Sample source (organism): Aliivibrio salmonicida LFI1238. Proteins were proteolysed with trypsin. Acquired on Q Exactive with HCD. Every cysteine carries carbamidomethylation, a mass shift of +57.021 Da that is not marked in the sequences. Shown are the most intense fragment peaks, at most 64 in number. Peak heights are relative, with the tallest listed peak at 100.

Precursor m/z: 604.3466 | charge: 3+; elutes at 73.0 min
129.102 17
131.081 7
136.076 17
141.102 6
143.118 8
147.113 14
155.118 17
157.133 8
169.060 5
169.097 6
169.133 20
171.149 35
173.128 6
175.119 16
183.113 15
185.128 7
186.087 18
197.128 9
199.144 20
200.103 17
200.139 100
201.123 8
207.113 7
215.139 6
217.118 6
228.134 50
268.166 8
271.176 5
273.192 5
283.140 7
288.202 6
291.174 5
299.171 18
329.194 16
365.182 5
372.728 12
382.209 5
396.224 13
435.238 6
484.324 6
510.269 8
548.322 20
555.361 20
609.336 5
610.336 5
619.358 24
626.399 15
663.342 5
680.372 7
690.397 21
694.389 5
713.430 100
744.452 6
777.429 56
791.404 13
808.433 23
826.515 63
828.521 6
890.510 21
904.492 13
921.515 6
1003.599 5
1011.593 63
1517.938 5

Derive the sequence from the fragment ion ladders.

Taking the precursor at m/z 604.3466 with its charge of 3+, we get a neutral mass of 1810.018 Da.

y-ion series, C-terminus onward, starting at 19.018 (water plus a proton):
y1 175.119: +156.101 = R
y2 288.202: +113.083 = L/I
y3 435.238: +147.036 = M(+15.99)
y4 548.322: +113.084 = L/I
y5 619.358: +71.036 = A
y6 690.397: +71.039 = A
y7 777.429: +87.032 = S
y8 890.510: +113.081 = L/I
y9 1003.599: +113.089 = L/I
Remainder from the last y ion to MH+: 807.43 = a gap of unknown composition

b series read N-terminus first; origin at a proton (1.007):
b2 228.134: +227.127 = a gap that could be A + R, or L/I + N, or Q + V
b3 299.171: +71.037 = A
b5 510.269: +211.098 = a gap that could be N + P
b6 609.336: +99.067 = V
b7 680.372: +71.036 = A
b8 808.433: +128.061 = Q
b9 921.515: +113.082 = L/I

Reading, N- to C-terminus: [227.127 Da]A[211.098 Da]VAQLLSAALM[+15.9949]LR (unresolved stretches are given as masses). Read L as L or I.

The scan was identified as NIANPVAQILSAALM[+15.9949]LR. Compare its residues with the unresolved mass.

227.127 Da is NI, whose residues add up to 227.127.
211.098 Da is NP, whose residues add up to 211.096.
The peptide's calculated mass is 1810.013 Da.

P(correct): 0.99
What each peak is: 175.119: y1, 200.139: a2, 228.134: b2, 268.166: int. PVA, 271.176: a3, 283.140: int. ANP, 288.202: y2, 299.171: b3, 382.209: int. ANPV, 396.224: int. IANP, 435.238: y3, 484.324: y4-CH4SO, 510.269: b5, 548.322: y4, 555.361: y5-CH4SO, 609.336: b6, 619.358: y5, 626.399: y6-CH4SO, 663.342: b7-NH3, 680.372: b7, 690.397: y6, 713.430: y7-CH4SO, 777.429: y7, 791.404: b8-NH3, 808.433: b8, 826.515: y8-CH4SO, 890.510: y8, 904.492: b9-NH3, 921.515: b9, 1003.599: y9